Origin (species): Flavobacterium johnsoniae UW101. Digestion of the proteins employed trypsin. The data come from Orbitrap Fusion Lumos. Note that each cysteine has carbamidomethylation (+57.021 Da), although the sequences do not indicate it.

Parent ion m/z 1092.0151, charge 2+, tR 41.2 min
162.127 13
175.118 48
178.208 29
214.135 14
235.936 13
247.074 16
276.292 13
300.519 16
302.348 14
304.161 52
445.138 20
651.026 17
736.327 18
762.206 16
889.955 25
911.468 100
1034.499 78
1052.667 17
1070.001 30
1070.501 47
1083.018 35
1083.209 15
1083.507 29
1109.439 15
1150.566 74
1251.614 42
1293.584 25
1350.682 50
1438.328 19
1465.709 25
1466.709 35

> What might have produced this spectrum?
* DMDTVRDVTPYVTGISEER, probability 99%

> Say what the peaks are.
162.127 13 ?
175.118 48 y1
178.208 29 ?
214.135 14 ?
235.936 13 ?
247.074 16 b2
276.292 13 ?
300.519 16 ?
302.348 14 ?
304.161 52 y2
445.138 20 b4-H2O
651.026 17 ?
736.327 18 ?
762.206 16 ?
889.955 25 ?
911.468 100 y16 2+
1034.499 78 y18 2+
1052.667 17 ?
1070.001 30 ?
1070.501 47 ?
1083.018 35 ?
1083.209 15 ?
1083.507 29 p-NH3 2+
1109.439 15 ?
1150.566 74 y10
1251.614 42 y11
1293.584 25 ?
1350.682 50 y12
1438.328 19 ?
1465.709 25 y13
1466.709 35 y13 isotope

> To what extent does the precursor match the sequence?
The calculated m/z is 1092.0179, so the error is -2.5 ppm.

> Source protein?
Leucine dehydrogenase (Fjoh_2201, A5FHT8), residues 161 to 179.